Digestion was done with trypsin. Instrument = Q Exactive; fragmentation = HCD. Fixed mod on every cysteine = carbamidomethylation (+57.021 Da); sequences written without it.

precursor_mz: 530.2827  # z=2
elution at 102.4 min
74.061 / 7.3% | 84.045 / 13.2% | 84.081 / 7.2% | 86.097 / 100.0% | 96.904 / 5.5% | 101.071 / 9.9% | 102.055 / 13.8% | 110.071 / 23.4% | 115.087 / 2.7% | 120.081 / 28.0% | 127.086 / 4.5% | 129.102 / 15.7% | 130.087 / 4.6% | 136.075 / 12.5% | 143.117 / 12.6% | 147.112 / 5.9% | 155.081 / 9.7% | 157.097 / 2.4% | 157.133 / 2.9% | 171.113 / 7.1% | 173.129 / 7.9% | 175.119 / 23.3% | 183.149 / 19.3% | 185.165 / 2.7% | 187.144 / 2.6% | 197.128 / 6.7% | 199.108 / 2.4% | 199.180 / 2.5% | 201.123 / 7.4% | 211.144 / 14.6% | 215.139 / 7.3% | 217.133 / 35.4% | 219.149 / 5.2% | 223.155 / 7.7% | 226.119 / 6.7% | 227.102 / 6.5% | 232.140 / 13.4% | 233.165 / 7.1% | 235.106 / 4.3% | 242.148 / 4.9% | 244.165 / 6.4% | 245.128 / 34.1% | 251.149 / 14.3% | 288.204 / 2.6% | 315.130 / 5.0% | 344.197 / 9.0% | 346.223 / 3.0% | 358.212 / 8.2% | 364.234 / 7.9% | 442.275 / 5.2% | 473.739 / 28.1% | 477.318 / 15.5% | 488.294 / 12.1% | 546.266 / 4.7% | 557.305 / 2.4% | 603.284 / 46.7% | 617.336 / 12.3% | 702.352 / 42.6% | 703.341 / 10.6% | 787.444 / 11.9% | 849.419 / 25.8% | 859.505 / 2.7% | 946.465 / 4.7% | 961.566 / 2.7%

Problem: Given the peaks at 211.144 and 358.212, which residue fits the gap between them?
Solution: The difference is 147.068, which corresponds to phenylalanine (F), residue mass 147.068.

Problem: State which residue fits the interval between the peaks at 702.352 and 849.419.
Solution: Gap: 147.067 | Match: phenylalanine (F) | Residue mass: 147.068

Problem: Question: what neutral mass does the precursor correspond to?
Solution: Taking the proton mass 1.00728 off the m/z and then multiplying by 2 gives 1058.551 Da.

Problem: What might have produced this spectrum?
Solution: IPFVGNAEGR
Confidence in the match: 0.99
Competing matches: none in contention

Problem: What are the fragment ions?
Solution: {"175.119": "y1", "232.140": "y2", "546.266": "y5", "603.284": "y6", "702.352": "y7", "849.419": "y8", "946.465": "y9", "473.739": "y9²⁺", "211.144": "b2", "358.212": "b3", "183.149": "a2", "129.102": "int(VG-CO)", "157.097": "int(VG)", "217.133": "int(PF-CO)", "245.128": "int(PF)", "315.130": "int(NAE)", "344.197": "int(PFV)", "84.045": "imm E-H2O", "86.097": "imm L/I", "102.055": "imm E", "120.081": "imm F"}
Likely co-fragmented peptide: HLILPEVGLEGQKR [z=3] - b2 251.149, b3 364.234, b4 477.318, y4 488.294, y5 617.336, y7 787.444, b8 859.505